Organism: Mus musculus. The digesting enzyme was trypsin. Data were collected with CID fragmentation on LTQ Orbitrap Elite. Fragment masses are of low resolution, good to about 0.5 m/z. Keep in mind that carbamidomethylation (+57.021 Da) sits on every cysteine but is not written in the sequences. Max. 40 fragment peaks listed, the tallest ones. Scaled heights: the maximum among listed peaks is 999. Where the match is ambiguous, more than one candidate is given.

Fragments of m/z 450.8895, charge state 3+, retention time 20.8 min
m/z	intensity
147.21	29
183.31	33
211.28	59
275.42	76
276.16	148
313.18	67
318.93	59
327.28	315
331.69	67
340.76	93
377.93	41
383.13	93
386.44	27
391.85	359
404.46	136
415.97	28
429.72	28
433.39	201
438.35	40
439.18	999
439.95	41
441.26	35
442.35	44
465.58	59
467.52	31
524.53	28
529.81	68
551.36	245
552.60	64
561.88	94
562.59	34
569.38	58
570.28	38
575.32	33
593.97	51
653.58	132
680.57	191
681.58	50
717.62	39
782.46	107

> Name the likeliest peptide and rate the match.
EVKQGEEFEQK (prob. 0.99)

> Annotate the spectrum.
{"y1": 147.21, "b2-18": 211.28, "y2": 275.42, "b6-18^2+": 327.28, "y5^2+": 340.76, "y3-18": 386.44, "b7-18^2+": 391.85, "y3": 404.46, "b4-18": 467.52, "b5-18": 524.53, "y4": 551.36, "y9^2+": 561.88, "b6-18": 653.58, "y5": 680.57, "y5 M+1": 681.58, "b7-18": 782.46}

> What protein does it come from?
Adenylate kinase isoenzyme 1 (Ak1, Q9R0Y5), residues 98 to 108.

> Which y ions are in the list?
y1, y2, y3, y4, y5 and y9.

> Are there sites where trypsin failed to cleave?
The chain stayed uncut after K3, which makes 1.